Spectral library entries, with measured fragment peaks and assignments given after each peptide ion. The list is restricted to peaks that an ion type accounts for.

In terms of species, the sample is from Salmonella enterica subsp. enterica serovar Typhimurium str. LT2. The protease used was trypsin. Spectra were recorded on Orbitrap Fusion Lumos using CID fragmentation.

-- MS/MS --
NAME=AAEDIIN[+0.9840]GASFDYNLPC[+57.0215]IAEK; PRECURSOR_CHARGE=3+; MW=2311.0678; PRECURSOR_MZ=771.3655
Product m/z  norm. int.  annotation
    276.155           2          y2
    347.193           5          y3
    359.184          12       y6^2+
    387.151           3          b4
    415.726           3       y7^2+
    460.277           1          y4
    472.240           3          a5
    472.748           1       y8^2+
    482.224           3      b5-H2O
    500.235          15          b5
    554.279           3       y9^2+
    571.255           2 int(PC[+57.0215]IAE)
    585.324           3          a6
    595.308           2      b6-H2O
    613.319          32          b6
    620.307           2          y5
    699.349           1      y6-H2O
    717.359         100          y6
    728.841           7      y12^2+
    785.367           4          b8
    792.871           1      y14^2+
    793.370           2 y14^2+ isotope
    830.443           9          y7
    841.378           2  y15-H2O^2+
    841.872           5  y15-NH3^2+
    850.384          35      y15^2+
    856.404           8          b9
    897.920           1  y16-H2O^2+
    898.417           3  y16-NH3^2+
    906.926          19      y16^2+
    943.432           2         b10
    944.483           8          y8
    963.467           2      y17^2+
   1090.506           3         b11
   1107.548           2          y9
   1205.530           6         b12
   1368.590           2         b13
   1482.634           8         b14
   1595.715           7         b15
P(correct): 0.98

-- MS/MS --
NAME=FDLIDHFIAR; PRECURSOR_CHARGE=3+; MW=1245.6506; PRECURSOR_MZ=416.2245
Product m/z  norm. int.  annotation
    235.108          10          a2
    246.156           1          y2
    263.103          21          b2
    322.187           2       y5^2+
    359.240           2          y3
    370.696           1   y6-H2O^2+
    371.181           1       b6^2+
    376.187           6          b3
    379.701          16       y6^2+
    410.220          14 prec-H2O^3+
    436.243          26       y7^2+
    444.716           1       b7^2+
    471.260           2      b4-H2O
    483.780           2   y8-H2O^2+
    489.269           1          b4
    492.785         100       y8^2+
    506.308           3          y4
    541.293           3   y9-H2O^2+
    550.298          29       y9^2+
P(correct): 0.99